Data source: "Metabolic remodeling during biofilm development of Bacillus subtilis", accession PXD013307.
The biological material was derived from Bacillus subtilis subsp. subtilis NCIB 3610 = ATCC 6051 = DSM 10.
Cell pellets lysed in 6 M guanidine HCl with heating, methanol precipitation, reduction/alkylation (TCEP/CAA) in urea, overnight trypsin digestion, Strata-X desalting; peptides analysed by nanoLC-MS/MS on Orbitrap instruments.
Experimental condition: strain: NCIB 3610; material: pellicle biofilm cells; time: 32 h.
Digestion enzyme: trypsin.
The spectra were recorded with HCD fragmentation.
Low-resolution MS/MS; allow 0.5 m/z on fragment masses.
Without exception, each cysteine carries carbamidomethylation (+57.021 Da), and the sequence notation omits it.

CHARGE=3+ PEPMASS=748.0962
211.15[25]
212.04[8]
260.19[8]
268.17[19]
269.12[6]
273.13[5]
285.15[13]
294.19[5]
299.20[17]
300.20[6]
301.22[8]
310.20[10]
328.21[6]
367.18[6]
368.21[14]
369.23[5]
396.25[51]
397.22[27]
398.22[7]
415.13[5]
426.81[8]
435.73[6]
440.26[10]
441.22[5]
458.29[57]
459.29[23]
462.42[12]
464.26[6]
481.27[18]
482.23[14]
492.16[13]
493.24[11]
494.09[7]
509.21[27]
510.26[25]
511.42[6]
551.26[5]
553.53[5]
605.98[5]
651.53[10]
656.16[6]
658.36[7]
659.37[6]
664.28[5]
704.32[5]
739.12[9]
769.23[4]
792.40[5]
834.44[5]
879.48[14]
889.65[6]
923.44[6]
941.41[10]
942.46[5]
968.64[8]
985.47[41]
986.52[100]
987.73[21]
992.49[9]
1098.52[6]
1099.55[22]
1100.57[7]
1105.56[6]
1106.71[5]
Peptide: HYQLNLTAPVLLSQLFTKR
Estimated confidence: 0.99
Elemental formula: C104H168N28O27
Mass error: +1.5 ppm
Backbone bonds with an ion: 11 of 18
Matched peaks:
ion	m/z
a2	273.13
y2-H2O	285.15
b2	301.22
b7²⁺	435.73
y7²⁺	440.26
y12³⁺	458.29
y13³⁺	492.16
y4	551.26
y9²⁺	553.53
y11²⁺	651.53
b5	656.16
y5	664.28
b6	769.23
y6	792.40
y7	879.48
b8-H2O	923.44
b8	941.41
b8 M+1	942.46
y8	992.49
y9	1105.56
y9 M+1	1106.71